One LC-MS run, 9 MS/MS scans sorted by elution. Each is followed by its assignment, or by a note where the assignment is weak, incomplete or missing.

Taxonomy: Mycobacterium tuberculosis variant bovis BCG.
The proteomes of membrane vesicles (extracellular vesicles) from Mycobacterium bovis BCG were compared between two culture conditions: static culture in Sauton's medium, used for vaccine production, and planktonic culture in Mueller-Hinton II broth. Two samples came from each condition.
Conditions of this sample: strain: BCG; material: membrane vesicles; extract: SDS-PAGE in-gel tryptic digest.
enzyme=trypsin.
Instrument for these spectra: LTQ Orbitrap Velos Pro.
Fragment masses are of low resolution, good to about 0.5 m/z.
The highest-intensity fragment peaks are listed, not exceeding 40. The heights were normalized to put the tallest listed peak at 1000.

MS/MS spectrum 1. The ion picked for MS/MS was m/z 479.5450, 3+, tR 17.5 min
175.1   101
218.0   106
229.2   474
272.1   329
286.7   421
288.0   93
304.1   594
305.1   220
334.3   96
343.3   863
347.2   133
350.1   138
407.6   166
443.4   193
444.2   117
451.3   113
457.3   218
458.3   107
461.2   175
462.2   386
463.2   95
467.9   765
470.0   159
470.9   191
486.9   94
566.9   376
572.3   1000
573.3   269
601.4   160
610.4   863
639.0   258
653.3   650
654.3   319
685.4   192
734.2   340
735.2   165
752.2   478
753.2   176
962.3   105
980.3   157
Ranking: {"C(cam)GSC(cam)SAEIN(deam)GKPR": 0.99}
Measured neutral mass: 1435.613 Da
Peak identities:
| m/z | ion |
|---|---|
| 175.1 | y1 |
| 218.0 | b2 |
| 229.2 | y6^3 or y4^2 |
| 272.1 | y2 |
| 286.7 | y5^2 |
| 343.3 | y6^2 |
| 407.6 | y11^3 or y7^2 |
| 443.4 | y8^2 |
| 457.3 | y4 |
| 486.9 | y9^2 |
| 566.9 | y10^2 |
| 572.3 | y5 |
| 573.3 | y5 iso1 |
| 601.4 | y11-H2O^2 |
| 610.4 | y11^2 |
| 639.0 | y12^2 |
| 685.4 | y6 |
| 734.2 | b7-H2O |
| 735.2 | b7-H2O iso1 |
| 752.2 | b7 |
| 753.2 | b7 iso1 |
| 962.3 | b9-H2O |
| 980.3 | b9 |

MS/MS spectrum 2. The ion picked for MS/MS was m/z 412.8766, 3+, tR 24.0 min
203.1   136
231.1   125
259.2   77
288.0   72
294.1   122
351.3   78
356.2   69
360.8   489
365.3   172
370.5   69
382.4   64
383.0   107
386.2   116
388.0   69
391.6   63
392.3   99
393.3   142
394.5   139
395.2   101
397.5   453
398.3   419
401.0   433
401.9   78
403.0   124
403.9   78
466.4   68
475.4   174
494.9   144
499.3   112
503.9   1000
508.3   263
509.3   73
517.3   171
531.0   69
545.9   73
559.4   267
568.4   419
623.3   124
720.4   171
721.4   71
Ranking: {"TEK(cam)TPDDVFK": 0.50, "TE(cam)KTPDDVFK": 0.10, "(cam)-TEKTPDDVFK": 0.10, "another sequence or form": 0.30}
Same sequence; the site is what is uncertain.
Measured neutral mass: 1235.608 Da
Peak identities (first sequence):
| m/z | ion |
|---|---|
| 203.1 | a2 |
| 231.1 | b2 |
| 259.2 | b4^2 |
| 294.1 | y2 |
| 356.2 | b6-H2O^2 |
| 360.8 | y6^2 |
| 365.3 | b6^2 |
| 393.3 | y3 |
| 494.9 | y8-H2O^2 |
| 499.3 | b4-H2O |
| 503.9 | y8^2 |
| 508.3 | y4 |
| 509.3 | y4 iso1 |
| 517.3 | b4 |
| 545.9 | b9^2 |
| 559.4 | y9-H2O^2 |
| 568.4 | y9^2 |
| 623.3 | y5 |
| 720.4 | y6 |
| 721.4 | y6 iso1 |

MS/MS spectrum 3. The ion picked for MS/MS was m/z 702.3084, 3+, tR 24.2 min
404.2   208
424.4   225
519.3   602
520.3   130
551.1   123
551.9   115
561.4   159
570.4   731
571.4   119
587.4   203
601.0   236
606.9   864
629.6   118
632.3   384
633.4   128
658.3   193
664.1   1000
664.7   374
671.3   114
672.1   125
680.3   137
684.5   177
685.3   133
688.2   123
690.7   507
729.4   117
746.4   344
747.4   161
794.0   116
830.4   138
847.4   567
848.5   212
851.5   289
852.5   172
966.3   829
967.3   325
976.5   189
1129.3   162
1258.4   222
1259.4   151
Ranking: {"N(deam)GDDREYDYETNIDTKR": 0.75, "another sequence or form": 0.25}
Measured neutral mass: 2103.903 Da
Peak identities:
| m/z | ion |
|---|---|
| 404.2 | y3 |
| 424.4 | y7^2 |
| 519.3 | y4 |
| 520.3 | y4 iso1 |
| 561.4 | y9-H2O^2 |
| 570.4 | y9^2 |
| 606.9 | y14^3 |
| 629.6 | b10^2 |
| 632.3 | y5 |
| 633.4 | y5 iso1 |
| 664.1 | y16^3 |
| 671.3 | b11-H2O^2 or b6-NH3 |
| 680.3 | b11^2 |
| 688.2 | b6 |
| 746.4 | y6 |
| 747.4 | y6 iso1 |
| 794.0 | b13^2 |
| 830.4 | y7-NH3 |
| 847.4 | y7 |
| 848.5 | y7 iso1 |
| 851.5 | b14^2 |
| 966.3 | b8 |
| 967.3 | b8 iso1 |
| 976.5 | y8 |
| 1129.3 | b9 |
| 1258.4 | b10 |
| 1259.4 | b10 iso1 |

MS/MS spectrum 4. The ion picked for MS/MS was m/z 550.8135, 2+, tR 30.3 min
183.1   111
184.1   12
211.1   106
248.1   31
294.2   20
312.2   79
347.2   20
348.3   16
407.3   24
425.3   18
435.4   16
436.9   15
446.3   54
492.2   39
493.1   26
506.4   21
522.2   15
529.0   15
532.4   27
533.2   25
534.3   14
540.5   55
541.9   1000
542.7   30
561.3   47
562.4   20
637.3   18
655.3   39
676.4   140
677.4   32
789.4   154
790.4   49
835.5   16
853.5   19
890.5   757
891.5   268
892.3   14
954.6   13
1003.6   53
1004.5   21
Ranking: {"PLTIDDVVTK": 0.99}
Measured neutral mass: 1099.612 Da
Peak identities:
| m/z | ion |
|---|---|
| 183.1 | a2 |
| 211.1 | b2 |
| 248.1 | y2 |
| 294.2 | b3-H2O |
| 312.2 | b3 |
| 347.2 | y3 |
| 407.3 | b4-H2O |
| 425.3 | b4 |
| 446.3 | y4 |
| 540.5 | b5 |
| 541.9 | precursor-H2O^2 |
| 561.3 | y5 |
| 562.4 | y5 iso1 |
| 637.3 | b6-H2O |
| 655.3 | b6 |
| 676.4 | y6 |
| 677.4 | y6 iso1 |
| 789.4 | y7 |
| 790.4 | y7 iso1 |
| 835.5 | b8-H2O |
| 853.5 | b8 |
| 890.5 | y8 |
| 891.5 | y8 iso1 |
| 1003.6 | y9 |
| 1004.5 | y9 iso1 |

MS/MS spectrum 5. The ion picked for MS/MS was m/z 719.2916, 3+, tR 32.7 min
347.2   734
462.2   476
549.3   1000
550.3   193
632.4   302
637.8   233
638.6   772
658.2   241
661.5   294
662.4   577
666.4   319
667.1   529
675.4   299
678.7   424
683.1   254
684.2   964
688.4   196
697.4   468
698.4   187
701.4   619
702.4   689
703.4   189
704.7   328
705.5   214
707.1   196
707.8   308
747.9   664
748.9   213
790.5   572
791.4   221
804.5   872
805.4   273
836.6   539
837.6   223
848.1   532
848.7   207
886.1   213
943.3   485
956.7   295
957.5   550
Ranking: {"DGAPLMYDETGYAGLSDTAR with an iron(III) ion in place of three protons (+52.911 Da) (unlocalised)": 0.40, "another sequence or form": 0.60}
Measured neutral mass: 2154.853 Da
Peak identities:
| m/z | ion |
|---|---|
| 347.2 | y3 |
| 462.2 | y4 |
| 549.3 | y5 |
| 550.3 | y5 iso1 |
| 662.4 | y6 |
| 684.2 | b12^2 |
| 704.7 | y13^2 |
| 747.9 | b14^2 |
| 790.5 | y8 |
| 791.4 | y8 iso1 |
| 804.5 | b15^2 |
| 848.1 | b16^2 |
| 956.7 | y17^2 |

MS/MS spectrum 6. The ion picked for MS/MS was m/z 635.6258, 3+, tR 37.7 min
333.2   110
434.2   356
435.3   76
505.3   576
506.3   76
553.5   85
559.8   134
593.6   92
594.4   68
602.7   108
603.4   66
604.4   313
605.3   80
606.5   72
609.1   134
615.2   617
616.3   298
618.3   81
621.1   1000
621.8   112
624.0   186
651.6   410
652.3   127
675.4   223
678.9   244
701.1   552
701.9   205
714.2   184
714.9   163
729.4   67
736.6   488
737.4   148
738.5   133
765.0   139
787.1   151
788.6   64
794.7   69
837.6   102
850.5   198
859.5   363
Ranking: {"TSELGNYDALLAVATTGR, carrying an iron(III) ion in place of three protons (+52.911 Da) at an undetermined site": 0.90}
Measured neutral mass: 1903.856 Da
Peak identities:
| m/z | ion |
|---|---|
| 333.2 | y3 |
| 434.2 | y4 |
| 435.3 | y4 iso1 |
| 505.3 | y5 |
| 506.3 | y5 iso1 |
| 604.4 | y6 |
| 605.3 | y6 iso1 |
| 651.6 | b12^2 |
| 675.4 | y7 |
| 701.1 | b13^2 |
| 736.6 | b14^2 |
| 787.1 | b15^2 |
| 788.6 | y8 |
| 794.7 | y15^2 |
| 837.6 | b16^2 |

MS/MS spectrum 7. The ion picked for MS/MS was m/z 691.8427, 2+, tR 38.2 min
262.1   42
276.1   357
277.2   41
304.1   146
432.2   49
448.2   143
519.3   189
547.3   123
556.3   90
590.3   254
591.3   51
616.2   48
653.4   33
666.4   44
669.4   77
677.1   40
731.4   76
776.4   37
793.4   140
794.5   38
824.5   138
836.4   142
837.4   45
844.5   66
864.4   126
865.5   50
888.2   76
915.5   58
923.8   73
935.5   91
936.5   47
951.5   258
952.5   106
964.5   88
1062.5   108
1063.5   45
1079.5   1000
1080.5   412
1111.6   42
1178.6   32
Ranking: {"(cam)-FVQDFVAAWDK": 0.85, "another sequence or form": 0.15}
Measured neutral mass: 1381.671 Da
Peak identities:
| m/z | ion |
|---|---|
| 262.1 | y2 |
| 276.1 | a2 |
| 304.1 | b2 |
| 432.2 | b3 |
| 448.2 | y3 |
| 519.3 | y4 |
| 547.3 | b4 |
| 590.3 | y5 |
| 591.3 | y5 iso1 |
| 666.4 | a5 |
| 776.4 | b6-NH3 |
| 793.4 | b6 |
| 794.5 | b6 iso1 |
| 836.4 | y7 |
| 837.4 | y7 iso1 |
| 864.4 | b7 |
| 865.5 | b7 iso1 |
| 935.5 | b8 |
| 936.5 | b8 iso1 |
| 951.5 | y8 |
| 952.5 | y8 iso1 |
| 1062.5 | y9-NH3 |
| 1063.5 | y9-NH3 iso1 |
| 1079.5 | y9 |
| 1080.5 | y9 iso1 |
| 1178.6 | y10 |

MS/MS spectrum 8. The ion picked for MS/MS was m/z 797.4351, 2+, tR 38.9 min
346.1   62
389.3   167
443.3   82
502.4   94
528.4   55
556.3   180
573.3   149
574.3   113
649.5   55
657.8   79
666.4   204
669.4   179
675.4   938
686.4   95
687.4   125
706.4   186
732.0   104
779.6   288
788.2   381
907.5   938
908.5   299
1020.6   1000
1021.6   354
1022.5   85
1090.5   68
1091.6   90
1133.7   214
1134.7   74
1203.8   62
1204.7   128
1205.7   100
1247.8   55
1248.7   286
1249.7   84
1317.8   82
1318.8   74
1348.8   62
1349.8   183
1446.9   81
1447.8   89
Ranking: {"MLTN(deam)LINSGFILEK": 0.80, "MLTNLIN(deam)SGFILEK": 0.15}
Same sequence; the site is what is uncertain.
Measured neutral mass: 1592.856 Da
Peak identities (first sequence):
| m/z | ion |
|---|---|
| 346.1 | b3 |
| 389.3 | y3 |
| 443.3 | b4-H2O |
| 502.4 | y4 |
| 556.3 | b5-H2O |
| 574.3 | b5 |
| 649.5 | y5 |
| 666.4 | y12-H2O^2 |
| 669.4 | b6-H2O |
| 675.4 | y12^2 |
| 687.4 | b6 |
| 706.4 | y6 |
| 732.0 | y13^2 |
| 788.2 | precursor-H2O^2 |
| 907.5 | y8 |
| 908.5 | y8 iso1 |
| 1020.6 | y9 |
| 1021.6 | y9 iso1 |
| 1133.7 | y10 |
| 1134.7 | y10 iso1 |
| 1205.7 | b11 |
| 1248.7 | y11 |
| 1249.7 | y11 iso1 |
| 1349.8 | y12 |
| 1447.8 | b13 |

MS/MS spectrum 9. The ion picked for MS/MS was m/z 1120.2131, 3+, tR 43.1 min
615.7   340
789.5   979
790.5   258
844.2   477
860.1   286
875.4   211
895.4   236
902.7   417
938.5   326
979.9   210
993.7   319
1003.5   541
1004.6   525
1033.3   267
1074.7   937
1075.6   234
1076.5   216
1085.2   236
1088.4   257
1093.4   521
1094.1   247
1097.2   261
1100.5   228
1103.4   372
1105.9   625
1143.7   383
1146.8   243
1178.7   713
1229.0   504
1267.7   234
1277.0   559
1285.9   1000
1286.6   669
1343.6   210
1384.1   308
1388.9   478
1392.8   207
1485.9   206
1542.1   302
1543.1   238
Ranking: {"VLHQN(deam)PAVADPM(ox)GAAFDYAAEVATIDVDALTR": 0.50, "VLHQ(deam)NPAVADPM(ox)GAAFDYAAEVATIDVDALTR": 0.25, "another sequence or form": 0.25}
Same sequence; the site is what is uncertain.
Measured neutral mass: 3357.617 Da
Peak identities (first sequence):
| m/z | ion |
|---|---|
| 789.5 | y7 |
| 790.5 | y7 iso1 |
| 902.7 | y8 |
| 993.7 | b19^2 |
| 1003.5 | y9 |
| 1074.7 | y10 |
| 1075.6 | y10 iso1 |
| 1093.4 | b21^2 |
| 1143.7 | b11 |
| 1178.7 | b23^2 |
| 1229.0 | b24^2 |
| 1285.9 | b25^2 |
| 1343.6 | b26^2 |
| 1384.1 | y27^2 |
| 1392.8 | b27^2 |
| 1485.9 | b29^2 |
| 1542.1 | b30^2 |